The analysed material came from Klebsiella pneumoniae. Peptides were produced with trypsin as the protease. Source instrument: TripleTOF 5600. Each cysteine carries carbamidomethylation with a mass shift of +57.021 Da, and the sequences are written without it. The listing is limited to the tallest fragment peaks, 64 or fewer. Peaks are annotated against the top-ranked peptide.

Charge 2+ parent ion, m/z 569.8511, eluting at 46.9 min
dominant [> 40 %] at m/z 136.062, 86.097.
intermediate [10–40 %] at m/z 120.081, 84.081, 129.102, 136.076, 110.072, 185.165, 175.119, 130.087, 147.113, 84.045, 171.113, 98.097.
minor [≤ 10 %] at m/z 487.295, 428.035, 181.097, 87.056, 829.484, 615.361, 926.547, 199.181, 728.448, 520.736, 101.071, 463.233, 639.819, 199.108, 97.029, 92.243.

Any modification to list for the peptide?
None.

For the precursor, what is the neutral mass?
Taking the proton mass 1.00728 off the m/z and then multiplying by 2 gives 1137.688 Da.

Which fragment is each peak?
[(175.119, "y1"), (487.295, "y4"), (615.361, "y5"), (728.448, "y6"), (829.484, "y7"), (926.547, "y8"), (185.165, "a2"), (84.045, "Q-NH3 immonium"), (86.097, "L/I immonium"), (101.071, "Q immonium")]

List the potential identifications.
VLPTLQAIQR
Probability: 0.99

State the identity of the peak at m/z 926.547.
m/z 926.547 is due to y8, that is, the last 8 residues (PTLQAIQR), charge 1+.

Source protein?
Catalase-peroxidase (katG, A6T9H9), residues 509 to 518.

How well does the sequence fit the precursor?
The theoretical m/z is 569.8508, which gives an error of +0.6 ppm.

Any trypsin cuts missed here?
There are none.